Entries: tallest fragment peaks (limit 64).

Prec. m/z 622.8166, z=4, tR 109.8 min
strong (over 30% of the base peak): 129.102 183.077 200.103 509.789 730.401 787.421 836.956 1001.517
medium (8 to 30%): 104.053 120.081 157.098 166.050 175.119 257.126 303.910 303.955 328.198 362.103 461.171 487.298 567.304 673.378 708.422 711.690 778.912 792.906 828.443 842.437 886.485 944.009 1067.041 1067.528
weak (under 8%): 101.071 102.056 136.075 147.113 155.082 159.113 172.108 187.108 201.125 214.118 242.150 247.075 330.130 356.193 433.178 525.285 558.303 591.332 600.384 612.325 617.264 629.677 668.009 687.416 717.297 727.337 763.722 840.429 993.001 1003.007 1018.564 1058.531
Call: AQGVMDDVVNNVIDHIRPGPWR, 99%
Precursor mass error: -2.7 ppm
Intensity explained: 81%
Backbone bonds with an ion: 14 of 21
Protein match: StAR-related lipid transfer protein 4 (Stard4, Q99JV5)
Position in protein: 71-92
Protein's organism: Mus musculus
Neutral mass: 2487.237 Da
Peak assignments:
imm. Q 101.071
imm. M 104.053
int GV-CO 129.102
int PG 155.082
int GV 157.098
a2 172.108
y1 175.119
b2-NH3 183.077
b2 200.103
int VN 214.118
int MD 247.075
b3 257.126
a4 328.198
int DDV 330.130
b4 356.193
int MDD 362.103
int VMDD 461.171
y8++ 509.789
y13+++ 525.285
y14+++ 558.303
y9++ 567.304
y15+++ 591.332
y5 612.325
y16+++ 629.677
y17+++ 668.009
y11++ 673.378
y18+++ 711.690
b7 717.297
y12++ 730.401
y20+++ 763.722
y13-NH3++ 778.912
y13++ 787.421
y14-NH3++ 828.443
y14++ 836.956
y15++ 886.485
y16++ 944.009
y17-NH3++ 993.001
y17++ 1001.517
y8 1018.564
y18-NH3++ 1058.531
y18++ 1067.041

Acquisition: Source species: Mus musculus. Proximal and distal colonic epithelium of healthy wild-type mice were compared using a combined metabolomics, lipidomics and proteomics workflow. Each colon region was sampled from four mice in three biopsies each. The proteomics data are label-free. Experimental condition: genotype: wild type; health: healthy. Proteins were subjected to digestion with trypsin. Instrument: Q Exactive HF-X (fragmentation by HCD).